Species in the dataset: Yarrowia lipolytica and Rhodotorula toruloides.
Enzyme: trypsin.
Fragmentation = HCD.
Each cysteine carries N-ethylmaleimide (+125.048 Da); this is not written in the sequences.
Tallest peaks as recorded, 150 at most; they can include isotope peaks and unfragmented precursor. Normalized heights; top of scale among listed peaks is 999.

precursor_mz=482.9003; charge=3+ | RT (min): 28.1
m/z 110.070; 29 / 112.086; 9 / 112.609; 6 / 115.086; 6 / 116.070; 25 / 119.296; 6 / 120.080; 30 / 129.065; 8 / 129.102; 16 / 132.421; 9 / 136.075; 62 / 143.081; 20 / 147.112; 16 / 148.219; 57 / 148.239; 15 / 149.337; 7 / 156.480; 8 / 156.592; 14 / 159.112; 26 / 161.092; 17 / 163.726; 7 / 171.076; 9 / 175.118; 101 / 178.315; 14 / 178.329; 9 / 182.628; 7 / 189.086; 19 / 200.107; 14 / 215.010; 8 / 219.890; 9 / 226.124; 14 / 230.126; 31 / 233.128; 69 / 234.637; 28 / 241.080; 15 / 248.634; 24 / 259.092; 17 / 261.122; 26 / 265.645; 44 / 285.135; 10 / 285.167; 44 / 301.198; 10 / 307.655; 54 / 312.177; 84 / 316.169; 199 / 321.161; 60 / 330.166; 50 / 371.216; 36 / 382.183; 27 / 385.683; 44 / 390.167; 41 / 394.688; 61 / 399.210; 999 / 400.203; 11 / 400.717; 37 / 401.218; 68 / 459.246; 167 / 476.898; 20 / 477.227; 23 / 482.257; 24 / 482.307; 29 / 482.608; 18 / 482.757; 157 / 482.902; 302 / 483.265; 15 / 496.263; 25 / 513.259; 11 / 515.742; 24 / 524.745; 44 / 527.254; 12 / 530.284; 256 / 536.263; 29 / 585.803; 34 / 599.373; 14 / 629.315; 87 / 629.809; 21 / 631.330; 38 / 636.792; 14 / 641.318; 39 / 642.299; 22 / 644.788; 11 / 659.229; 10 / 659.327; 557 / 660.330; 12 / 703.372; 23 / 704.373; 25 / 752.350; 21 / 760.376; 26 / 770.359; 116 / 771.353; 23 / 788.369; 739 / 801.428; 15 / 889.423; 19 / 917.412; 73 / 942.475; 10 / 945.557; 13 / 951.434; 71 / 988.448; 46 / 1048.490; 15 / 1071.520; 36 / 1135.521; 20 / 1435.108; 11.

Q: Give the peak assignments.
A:
110.070 → imm. H
112.086 → imm. R-NH3
120.080 → imm. F
136.075 → imm. Y
156.592 → y2 2+
175.118 → y1
200.107 → b3 2+
230.126 → y3 2+
233.128 → internal PY-CO
241.080 → internal EE-H2O
248.634 → b4 2+
259.092 → internal EE
261.122 → internal PY
265.645 → y4 2+
285.135 → internal FH
285.167 → b2
312.177 → y2
321.161 → b5-H2O 2+
330.166 → b5 2+
371.216 → a3
382.183 → b3-NH3
385.683 → b6-H2O 2+
390.167 → internal PYE
394.688 → b6 2+
399.210 → b3
459.246 → y3
476.898 → precursor-H2O 3+
477.227 → precursor-NH3 3+
482.902 → precursor 3+
496.263 → b4
513.259 → y4-NH3
515.742 → y8-H2O 2+
524.745 → y8 2+
530.284 → y4
631.330 → a5
636.792 → b10 2+
641.318 → b5-H2O
642.299 → b5-NH3
659.327 → b5
660.330 → b5 isotope
760.376 → a6
770.359 → b6-H2O
788.369 → b6
917.412 → b7
951.434 → y7
988.448 → b8
1048.490 → y8
1135.521 → b9

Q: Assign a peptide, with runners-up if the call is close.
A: RQNPYEEAFHR
Match confidence: 0.99

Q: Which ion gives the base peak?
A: The ion at m/z 399.210 is b3, corresponding to the first 3 residues (RQN), charge 1+.